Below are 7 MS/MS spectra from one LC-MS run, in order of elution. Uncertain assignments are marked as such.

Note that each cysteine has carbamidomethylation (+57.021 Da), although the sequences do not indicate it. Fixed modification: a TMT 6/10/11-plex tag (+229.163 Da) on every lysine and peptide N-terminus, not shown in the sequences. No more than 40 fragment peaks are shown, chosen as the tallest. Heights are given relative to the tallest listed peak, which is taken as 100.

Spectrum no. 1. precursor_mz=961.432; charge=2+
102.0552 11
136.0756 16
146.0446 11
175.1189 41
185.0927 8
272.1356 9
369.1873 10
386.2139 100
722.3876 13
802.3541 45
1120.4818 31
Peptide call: TY(+79.97)IDPETYEDPNR (0.90)
PTMs: phosphorylation on Y2; Calculated monoisotopic mass: 1920.8345 Da; Cleavages seen: 3 of 12
Assignments: 102.0552 immonium E | 136.0756 immonium Y | 175.1189 y1 | 272.1356 y2-17 | 369.1873 y3-17 | 386.2139 y3 | 802.3541 b4 | 1120.4818 y9

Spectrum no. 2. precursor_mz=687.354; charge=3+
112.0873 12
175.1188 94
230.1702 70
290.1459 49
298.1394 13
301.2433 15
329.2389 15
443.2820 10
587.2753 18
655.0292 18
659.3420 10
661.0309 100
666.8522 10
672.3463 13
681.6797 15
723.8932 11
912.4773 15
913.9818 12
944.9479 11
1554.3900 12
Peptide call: VNEKY(+79.97)STLPAEDR (0.60); alternatively VNEKYS(+79.97)TLPAEDR (0.15); alternatively VNEKYST(+79.97)LPAEDR (0.10)
The fragments leave the site open.
Assignments under the best match: 112.0873 immonium R-17 | 175.1188 y1 | 230.1702 intact tag | 290.1459 y2 | 298.1394 int(PAE) | 301.2433 a1 | 329.2389 b1 | 443.2820 b2 | 587.2753 y5 | 681.6797 precursor-17(3+)

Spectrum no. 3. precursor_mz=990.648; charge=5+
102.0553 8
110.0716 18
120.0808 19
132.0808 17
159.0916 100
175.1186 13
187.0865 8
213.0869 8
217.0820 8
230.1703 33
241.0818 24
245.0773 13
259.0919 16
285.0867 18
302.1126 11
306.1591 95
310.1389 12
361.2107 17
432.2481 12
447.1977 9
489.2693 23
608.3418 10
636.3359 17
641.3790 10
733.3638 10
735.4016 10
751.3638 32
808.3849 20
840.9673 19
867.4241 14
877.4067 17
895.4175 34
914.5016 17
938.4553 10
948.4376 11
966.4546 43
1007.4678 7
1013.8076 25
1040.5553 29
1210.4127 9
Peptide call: MAGFDGSAWDEEEEEPPDHQYY(+79.97)NDFPGKEPPLGGVVDMR (0.45); alternatively MAGFDGSAWDEEEEEPPDHQY(+79.97)YNDFPGKEPPLGGVVDMR (0.45)
The fragments leave the site open.
Assignments under the best match: 102.0553 immonium E | 110.0716 immonium H | 120.0808 immonium F | 159.0916 immonium W | 175.1186 y1 | 213.0869 int(PD) | 217.0820 int(DE-28) | 230.1703 intact tag | 241.0818 int(EE-18) | 245.0773 int(DE) | 259.0919 int(EE) | 302.1126 int(WD) | 306.1591 y2 | 310.1389 int(PPD) | 361.2107 b1 | 432.2481 b2 | 447.1977 int(PPDH) | 489.2693 b3 | 608.3418 a4 | 636.3359 b4 | 641.3790 int(PGKE) | 733.3638 y7 | 751.3638 b5 | 808.3849 b6 | 840.9673 y14(2+) | 867.4241 a7 | 877.4067 b7-18 | 895.4175 b7 | 914.5016 y15(2+) | 938.4553 a8 | 948.4376 y22(3+) | 966.4546 b8 | 1040.5553 y10

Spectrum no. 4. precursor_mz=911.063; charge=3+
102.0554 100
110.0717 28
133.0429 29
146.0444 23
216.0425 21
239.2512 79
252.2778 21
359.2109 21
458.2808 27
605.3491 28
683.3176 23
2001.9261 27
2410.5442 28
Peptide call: EVFSSCSSEVVLSGDDEEY(+79.97)QR (0.35); alternatively EVFS(+79.97)SCSSEVVLSGDDEEYQR (0.05)
The fragments leave the site open.
Assignments under the best match: 102.0554 immonium E | 133.0429 immonium C(cam) | 216.0425 immonium Y(ph) | 359.2109 b1 | 458.2808 b2 | 605.3491 b3

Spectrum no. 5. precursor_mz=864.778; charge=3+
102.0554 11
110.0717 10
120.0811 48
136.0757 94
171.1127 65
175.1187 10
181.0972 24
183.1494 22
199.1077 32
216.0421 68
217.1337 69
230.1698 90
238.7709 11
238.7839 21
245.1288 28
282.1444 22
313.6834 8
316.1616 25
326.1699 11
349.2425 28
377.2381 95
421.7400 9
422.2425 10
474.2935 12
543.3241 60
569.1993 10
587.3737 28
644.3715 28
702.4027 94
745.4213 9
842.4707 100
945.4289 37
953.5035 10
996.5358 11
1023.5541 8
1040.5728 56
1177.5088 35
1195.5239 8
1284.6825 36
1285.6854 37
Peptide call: FPLDY(+79.97)YSIPFPTPTTPLTGR (0.90)
PTMs: phosphorylation on Y5; Calculated monoisotopic mass: 2591.2916 Da; Cleavages seen: 13 of 19
Assignments: 120.0811 immonium F | 136.0757 immonium Y | 171.1127 int(PT-28) | 175.1187 y1 | 181.0972 int(PT-18) | 199.1077 int(PT) | 216.0421 immonium Y(ph) | 217.1337 int(PF-28) | 230.1698 intact tag | 245.1288 int(PF) | 313.6834 y6-18(2+) | 316.1616 y3-17 | 326.1699 int(PLD) | 349.2425 a1 | 377.2381 b1 | 421.7400 y8(2+) | 474.2935 b2 | 543.3241 y5 | 569.1993 int(PLDY(+79.97)) | 587.3737 b3 | 644.3715 y6 | 702.4027 b4 | 745.4213 y7 | 842.4707 y8 | 945.4289 b5 | 1023.5541 y10-17 | 1040.5728 y10 | 1177.5088 b7-18 | 1195.5239 b7 | 1284.6825 y12 | 1285.6854 y12 iso1

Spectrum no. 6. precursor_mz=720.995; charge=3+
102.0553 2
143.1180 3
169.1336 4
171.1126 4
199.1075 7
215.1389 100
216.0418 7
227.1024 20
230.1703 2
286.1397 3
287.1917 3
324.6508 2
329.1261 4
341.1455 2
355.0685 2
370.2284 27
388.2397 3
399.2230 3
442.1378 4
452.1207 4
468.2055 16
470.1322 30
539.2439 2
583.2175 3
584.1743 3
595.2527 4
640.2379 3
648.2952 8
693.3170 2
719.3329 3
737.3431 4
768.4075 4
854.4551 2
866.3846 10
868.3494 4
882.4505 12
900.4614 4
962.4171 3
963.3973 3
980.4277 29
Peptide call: GT(+79.97)PTAENPEY(+79.97)LGLDVPV (0.85)
PTMs: phosphorylation on T2 and phosphorylation on Y10; Calculated monoisotopic mass: 2159.9632 Da; Cleavages seen: 6 of 16
Assignments: 102.0553 immonium E | 143.1180 int(LG-28) | 171.1126 int(LG) | 199.1075 int(PT) | 215.1389 y2 | 216.0418 immonium Y(ph) | 227.1024 int(PE) | 230.1703 intact tag | 286.1397 int(GLD) | 287.1917 b1 | 341.1455 int(ENP) | 370.2284 b2-98 | 399.2230 int(LGLD) | 452.1207 int(PEY(+79.97)-18) | 468.2055 b2 | 470.1322 int(PEY(+79.97)) | 583.2175 int(PEY(+79.97)L) | 584.1743 int(NPEY(+79.97)) | 640.2379 int(PEY(+79.97)LG) | 648.2952 b4-18 | 719.3329 b5-18 | 737.3431 b5 | 768.4075 b6-98 | 866.3846 b6 | 882.4505 b7-98 | 962.4171 b7-18 | 963.3973 b7-17 | 980.4277 b7

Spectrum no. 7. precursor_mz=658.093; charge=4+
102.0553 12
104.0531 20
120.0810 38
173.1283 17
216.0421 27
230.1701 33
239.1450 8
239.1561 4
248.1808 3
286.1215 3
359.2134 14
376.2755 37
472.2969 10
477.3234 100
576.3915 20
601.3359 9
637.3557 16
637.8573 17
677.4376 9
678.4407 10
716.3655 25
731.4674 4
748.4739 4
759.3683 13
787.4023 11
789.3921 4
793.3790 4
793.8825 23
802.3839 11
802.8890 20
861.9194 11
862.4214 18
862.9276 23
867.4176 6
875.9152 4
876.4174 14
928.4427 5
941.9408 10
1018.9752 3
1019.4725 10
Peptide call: EIEDAEKY(+79.97)SFMATVTK (0.90); alternatively EIEDAEKYS(+79.97)FMATVTK (0.05)
The fragments leave the site open.
PTMs: phosphorylation on Y8; Calculated monoisotopic mass: 2628.3367 Da; Cleavages seen: 13 of 15
Assignments under the best match: 102.0553 immonium E | 104.0531 immonium M | 120.0810 immonium F | 216.0421 immonium Y(ph) | 230.1701 intact tag | 359.2134 b1 | 376.2755 y1 | 472.2969 b2 | 477.3234 y2 | 576.3915 y3 | 601.3359 b3 | 637.3557 b7(2+) | 637.8573 b7(2+) iso1 | 677.4376 y4 | 716.3655 b4 | 748.4739 y5 | 787.4023 b5 | 793.3790 b9-18(2+) | 802.3839 b9(2+) | 802.8890 b9(2+) iso1 | 875.9152 b10(2+) | 1018.9752 b13-17(2+)

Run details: The analysed material came from Homo sapiens. Experimental condition: material: epithelial cells; health: HER2-positive breast cancer; extract: phosphotyrosine immunoprecipitation and IMAC phosphopeptide enrichment. Proteins were digested with trypsin. These are HCD spectra acquired on Q Exactive.